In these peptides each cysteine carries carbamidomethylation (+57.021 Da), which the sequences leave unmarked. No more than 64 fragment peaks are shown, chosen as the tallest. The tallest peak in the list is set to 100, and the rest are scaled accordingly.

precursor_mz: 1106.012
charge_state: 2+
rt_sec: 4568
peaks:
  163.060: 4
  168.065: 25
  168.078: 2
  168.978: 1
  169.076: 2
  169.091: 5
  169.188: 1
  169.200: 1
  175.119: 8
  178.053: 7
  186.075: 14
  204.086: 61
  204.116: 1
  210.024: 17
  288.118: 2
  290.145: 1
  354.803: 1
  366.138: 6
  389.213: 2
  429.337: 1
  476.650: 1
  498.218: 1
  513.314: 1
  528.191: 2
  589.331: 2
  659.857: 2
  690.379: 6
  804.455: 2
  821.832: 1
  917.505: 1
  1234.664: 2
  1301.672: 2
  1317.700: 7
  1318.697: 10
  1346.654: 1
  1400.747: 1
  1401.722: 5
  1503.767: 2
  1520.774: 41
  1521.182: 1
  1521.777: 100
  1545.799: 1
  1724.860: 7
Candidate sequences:
1) TGEIN[Glycan:HexNAc2Hex3]ITSIVDR at M+1 (highly likely, 90%)
PTMs: an N-glycan of composition HexNAc2Hex3 on N5 | Monoisotopic mass: 2209.0108 Da | Species: Homo sapiens | Residues the ladder does not order: T1-E3, N5-I6, S8-I9
Interpreted peaks:
175.119	y1
290.145	y2
389.213	y3
589.331	y5
690.379	y6
917.505	y8
288.118	b3
498.218	b5-NH3
168.065	HexNAc-2H2O oxonium
186.075	HexNAc-H2O oxonium
204.086	HexNAc oxonium
366.138	HexHexNAc oxonium
528.191	Hex2HexNAc oxonium
1317.700	Y0
1520.774	Y1
1318.697	Y0 M+1
1521.777	Y1 M+1

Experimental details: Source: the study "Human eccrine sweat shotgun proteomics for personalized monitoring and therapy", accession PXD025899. Taxon: Homo sapiens. Sample conditions: run type: pooled QC. Proteins were subjected to digestion with trypsin. MS2 spectra: HCD, acquired on Q Exactive Plus.